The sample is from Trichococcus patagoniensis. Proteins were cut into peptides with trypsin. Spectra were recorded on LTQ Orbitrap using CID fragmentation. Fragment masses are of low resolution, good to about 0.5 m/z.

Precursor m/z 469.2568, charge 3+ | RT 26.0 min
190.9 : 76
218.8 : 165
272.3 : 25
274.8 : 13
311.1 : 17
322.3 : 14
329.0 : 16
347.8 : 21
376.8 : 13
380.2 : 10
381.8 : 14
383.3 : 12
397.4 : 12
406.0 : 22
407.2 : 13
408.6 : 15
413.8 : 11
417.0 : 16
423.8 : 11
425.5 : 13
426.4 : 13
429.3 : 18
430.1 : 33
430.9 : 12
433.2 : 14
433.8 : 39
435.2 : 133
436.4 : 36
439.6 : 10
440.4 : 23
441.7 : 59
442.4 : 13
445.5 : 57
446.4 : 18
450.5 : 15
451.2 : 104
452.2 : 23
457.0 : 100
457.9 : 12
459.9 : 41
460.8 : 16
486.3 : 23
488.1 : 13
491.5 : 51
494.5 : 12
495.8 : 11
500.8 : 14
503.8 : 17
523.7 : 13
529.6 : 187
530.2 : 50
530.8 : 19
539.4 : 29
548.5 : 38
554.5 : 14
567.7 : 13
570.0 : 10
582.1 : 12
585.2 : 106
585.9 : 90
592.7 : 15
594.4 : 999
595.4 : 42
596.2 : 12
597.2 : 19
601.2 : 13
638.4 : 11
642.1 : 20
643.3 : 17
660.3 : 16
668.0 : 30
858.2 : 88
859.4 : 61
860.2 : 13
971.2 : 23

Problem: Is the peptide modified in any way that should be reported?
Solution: No, none to report.

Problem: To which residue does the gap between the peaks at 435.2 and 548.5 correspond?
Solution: The distance between the peaks is 113.3, which fits the residue mass of leucine or isoleucine (L/I), 113.1.

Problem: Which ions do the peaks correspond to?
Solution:
y2 +PR: 272.3
y3 +Y: 435.2
y4 +L: 548.5
y9++: 529.6
y10++ +E: 594.4
y11++ +F: 668.0
b8: 858.2
b9++ +L: 486.3
y10-H2O++: 585.2

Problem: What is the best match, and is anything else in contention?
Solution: AFEAKPDVLYPR
Probability correct: 99%

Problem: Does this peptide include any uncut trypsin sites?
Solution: Count: 0.

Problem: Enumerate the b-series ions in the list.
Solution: b8 and b9.

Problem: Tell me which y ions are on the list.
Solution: y2, y3, y4, y9, y10 and y11.

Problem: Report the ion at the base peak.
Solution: The peak at m/z 594.4 is y10++: the last 10 residues (EAKPDVLYPR), charge 2+.